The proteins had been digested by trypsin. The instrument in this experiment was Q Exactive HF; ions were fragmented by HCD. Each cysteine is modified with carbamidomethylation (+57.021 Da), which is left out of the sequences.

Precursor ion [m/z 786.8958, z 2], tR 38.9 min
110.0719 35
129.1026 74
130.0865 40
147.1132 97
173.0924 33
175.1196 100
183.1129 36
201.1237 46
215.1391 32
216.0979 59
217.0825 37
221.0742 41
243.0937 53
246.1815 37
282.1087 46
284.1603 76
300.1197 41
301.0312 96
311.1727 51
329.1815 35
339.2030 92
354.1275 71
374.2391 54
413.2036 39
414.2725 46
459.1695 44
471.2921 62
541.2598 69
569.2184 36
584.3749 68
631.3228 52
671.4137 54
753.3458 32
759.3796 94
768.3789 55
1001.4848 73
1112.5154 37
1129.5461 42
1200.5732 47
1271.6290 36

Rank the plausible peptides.
#1 LSTAAQNQGACGPAVK - high, 99%

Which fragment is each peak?
129.1026 y1-H2O
130.0865 y1-NH3
147.1132 y1
183.1129 b2-H2O
201.1237 b2
246.1815 y2
284.1603 b3-H2O
414.2725 y4
471.2921 y5
631.3228 y6
759.3796 y8
1001.4848 y10
1112.5154 y11-NH3
1129.5461 y11
1200.5732 y12
1271.6290 y13

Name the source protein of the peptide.
2-oxoacid dehydrogenase acyltransferase catalytic domain-containing protein (dlat-2, O45279, Caenorhabditis elegans), residues 11 to 26.

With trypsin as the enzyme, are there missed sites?
None present.

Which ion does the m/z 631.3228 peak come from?
Peak m/z 631.3228 -> y6: the last 6 residues (CGPAVK), charge 1+.

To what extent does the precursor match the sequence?
Calculated m/z 786.8936 implies an error of +2.8 ppm.